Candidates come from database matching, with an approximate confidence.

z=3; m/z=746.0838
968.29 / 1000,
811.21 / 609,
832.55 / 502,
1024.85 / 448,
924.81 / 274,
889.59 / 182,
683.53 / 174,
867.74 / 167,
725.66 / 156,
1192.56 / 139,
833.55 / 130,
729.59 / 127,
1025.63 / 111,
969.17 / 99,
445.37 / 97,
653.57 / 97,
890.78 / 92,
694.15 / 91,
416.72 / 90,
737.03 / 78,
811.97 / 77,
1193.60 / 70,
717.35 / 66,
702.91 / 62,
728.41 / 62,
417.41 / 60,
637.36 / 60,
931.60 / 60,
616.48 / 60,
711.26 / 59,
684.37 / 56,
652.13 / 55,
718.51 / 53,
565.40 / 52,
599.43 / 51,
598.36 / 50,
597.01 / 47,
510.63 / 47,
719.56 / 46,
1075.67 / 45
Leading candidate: TSISNIYAIGD[Carbamidomethyl]IVPGLPLAHK [likely]
Precursor neutral mass: 2235.230 Da
Peak annotations:
968.29  y18(2+)
811.21  y15(2+)
832.55  y8
1024.85  y19(2+)
924.81  y17(2+)
683.53  y19(3+)
867.74  y16(2+)
1192.56  b11
833.55  y8 isotope
729.59  y14(2+)
653.57  b12(2+)
694.15  y13(2+) or b13-18(2+)
416.72  y8(2+)
1193.60  b11 isotope
717.35  y7-18
702.91  b13(2+)
637.36  y12(2+)
931.60  y9
616.48  b6
565.40  y5
599.43  b6-17
598.36  b6-18
597.01  b11(2+)

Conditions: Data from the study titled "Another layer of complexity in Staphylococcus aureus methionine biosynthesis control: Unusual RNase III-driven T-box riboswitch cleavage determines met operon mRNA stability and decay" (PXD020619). In terms of species, the sample is from Staphylococcus aureus subsp. aureus str. Newman. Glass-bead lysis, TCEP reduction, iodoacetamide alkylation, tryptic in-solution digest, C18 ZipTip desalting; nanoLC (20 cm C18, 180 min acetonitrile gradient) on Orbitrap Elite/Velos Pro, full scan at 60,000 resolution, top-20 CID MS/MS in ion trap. Recorded for this sample: strain: Newman; material: cells; medium: chemically defined medium without methionine; treatment: methionine addition after methionine deprivation; dose: 10 mM methionine; time: 240 min after methionine addition; method: Orbitrap Elite, label-free. The proteins were cleaved with trypsin. The fragmentation method was CID. Fragment m/z values are accurate only to about 0.5.